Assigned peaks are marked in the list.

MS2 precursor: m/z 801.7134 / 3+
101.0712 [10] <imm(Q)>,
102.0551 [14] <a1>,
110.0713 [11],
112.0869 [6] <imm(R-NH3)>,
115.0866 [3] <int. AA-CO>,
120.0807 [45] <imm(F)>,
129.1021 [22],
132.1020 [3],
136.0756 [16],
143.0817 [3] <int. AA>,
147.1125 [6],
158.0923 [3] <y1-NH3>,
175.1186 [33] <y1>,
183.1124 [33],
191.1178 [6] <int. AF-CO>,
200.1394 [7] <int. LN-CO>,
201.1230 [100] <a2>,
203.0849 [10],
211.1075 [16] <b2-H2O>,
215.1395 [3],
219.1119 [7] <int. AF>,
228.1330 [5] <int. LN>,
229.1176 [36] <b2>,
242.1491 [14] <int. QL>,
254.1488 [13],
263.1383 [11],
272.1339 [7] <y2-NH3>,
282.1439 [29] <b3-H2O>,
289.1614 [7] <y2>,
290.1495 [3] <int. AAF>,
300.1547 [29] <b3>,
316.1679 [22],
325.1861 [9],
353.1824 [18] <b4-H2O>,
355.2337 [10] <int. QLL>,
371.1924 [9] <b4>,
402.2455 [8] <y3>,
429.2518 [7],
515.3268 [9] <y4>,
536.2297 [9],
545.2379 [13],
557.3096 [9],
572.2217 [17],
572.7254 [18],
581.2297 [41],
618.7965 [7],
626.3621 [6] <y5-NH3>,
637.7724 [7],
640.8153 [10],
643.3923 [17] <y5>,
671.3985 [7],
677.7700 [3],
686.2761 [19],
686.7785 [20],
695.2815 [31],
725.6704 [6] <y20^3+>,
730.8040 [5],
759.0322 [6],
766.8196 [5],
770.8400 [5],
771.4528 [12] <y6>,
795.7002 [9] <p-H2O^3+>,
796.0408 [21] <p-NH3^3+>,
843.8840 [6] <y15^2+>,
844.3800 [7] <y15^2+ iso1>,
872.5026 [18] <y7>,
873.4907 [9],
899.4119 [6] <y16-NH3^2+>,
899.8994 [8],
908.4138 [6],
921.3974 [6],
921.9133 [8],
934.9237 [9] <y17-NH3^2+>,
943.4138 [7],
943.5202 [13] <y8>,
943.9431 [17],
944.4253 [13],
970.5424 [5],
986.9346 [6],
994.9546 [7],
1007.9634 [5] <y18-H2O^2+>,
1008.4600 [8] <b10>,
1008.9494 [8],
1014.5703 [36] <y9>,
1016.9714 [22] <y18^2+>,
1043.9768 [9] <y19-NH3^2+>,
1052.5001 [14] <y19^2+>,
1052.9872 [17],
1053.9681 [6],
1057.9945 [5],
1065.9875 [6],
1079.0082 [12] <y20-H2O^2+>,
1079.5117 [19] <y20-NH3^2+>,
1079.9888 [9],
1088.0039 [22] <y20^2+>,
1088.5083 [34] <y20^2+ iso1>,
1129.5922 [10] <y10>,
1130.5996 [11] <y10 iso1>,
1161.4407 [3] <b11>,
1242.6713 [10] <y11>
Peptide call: EVAAFAQFGSDLDAATQQLLNR, carrying a calcium ion in place of two protons (+37.947 Da) at an undetermined site, very likely
Protein: ATP synthase subunit alpha, mitochondrial (blw, P35381)

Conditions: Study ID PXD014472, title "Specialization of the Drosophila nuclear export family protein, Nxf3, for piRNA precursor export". The sample is from Drosophila melanogaster. Sample details: strain: w1118; material: ovary; genotype: wild type (control); time: 3-5 days old; treatment: Nxf3 immunoprecipitation; extract: anti-Nxf3 immunoprecipitate, on-bead trypsin digest. Protein digestion was performed with trypsin. The measurements used Q Exactive HF as the mass spectrometer and HCD for fragmentation.